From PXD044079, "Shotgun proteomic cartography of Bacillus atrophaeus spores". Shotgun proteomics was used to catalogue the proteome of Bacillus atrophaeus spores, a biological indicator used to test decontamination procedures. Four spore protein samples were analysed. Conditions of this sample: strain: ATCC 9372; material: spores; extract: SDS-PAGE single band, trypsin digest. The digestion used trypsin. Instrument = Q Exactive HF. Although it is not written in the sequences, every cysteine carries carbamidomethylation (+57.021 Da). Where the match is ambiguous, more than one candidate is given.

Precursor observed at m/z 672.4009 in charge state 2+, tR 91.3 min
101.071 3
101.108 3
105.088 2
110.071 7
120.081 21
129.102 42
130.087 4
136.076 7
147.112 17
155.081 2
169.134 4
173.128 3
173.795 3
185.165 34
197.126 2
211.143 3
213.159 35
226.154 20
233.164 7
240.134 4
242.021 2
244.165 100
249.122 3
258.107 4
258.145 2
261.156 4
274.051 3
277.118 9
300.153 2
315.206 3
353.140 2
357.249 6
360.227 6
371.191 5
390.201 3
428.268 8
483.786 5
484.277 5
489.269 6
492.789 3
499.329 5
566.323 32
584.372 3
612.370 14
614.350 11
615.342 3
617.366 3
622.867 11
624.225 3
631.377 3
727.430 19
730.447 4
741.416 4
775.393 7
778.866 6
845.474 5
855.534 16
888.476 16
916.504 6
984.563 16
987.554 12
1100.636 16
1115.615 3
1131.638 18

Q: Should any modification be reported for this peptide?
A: No, none to report.

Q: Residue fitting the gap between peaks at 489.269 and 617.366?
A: Peak-to-peak difference 128.097; matches lysine (K), residue mass 128.095.

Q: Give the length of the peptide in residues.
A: It contains 12 residues.

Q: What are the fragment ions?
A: 101.108 -> K immonium; 120.081 -> F immonium; 129.102 -> y1-H2O; 130.087 -> y1-NH3; 147.112 -> y1; 185.165 -> a2; 211.143 -> int. LP; 213.159 -> b2; 226.154 -> y2-H2O; 240.134 -> int. EK-H2O; 244.165 -> y2; 249.122 -> int. FE-CO; 258.107 -> int. DAA; 258.145 -> int. EK; 277.118 -> int. FE; 300.153 -> int. LDA; 357.249 -> y3; 360.227 -> b3; 371.191 -> int. LDAA; 390.201 -> int. LFE; 428.268 -> y8++; 483.786 -> y9-H2O++; 484.277 -> y9-NH3++; 489.269 -> b4; 492.789 -> y9++; 566.323 -> y10++; 614.350 -> y6; 617.366 -> b5; 622.867 -> y11++; 727.430 -> y7; 730.447 -> b6; 845.474 -> b7; 855.534 -> y8; 916.504 -> b8; 984.563 -> y9; 987.554 -> b9; 1100.636 -> b10; 1131.638 -> y10

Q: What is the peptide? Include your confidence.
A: VLFEKLDAALPK [0.99]

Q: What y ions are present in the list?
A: y1, y2, y3, y6, y7, y8, y9, y10 and y11.

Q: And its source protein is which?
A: Spore photoproduct lyase (BATR1942_04730, A0ABM5LVC8), residues 249 to 260.

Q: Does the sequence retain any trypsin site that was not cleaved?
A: Missed after K5; count 1.

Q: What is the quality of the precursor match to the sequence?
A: Theoretical m/z 672.4003; mass error +0.9 ppm.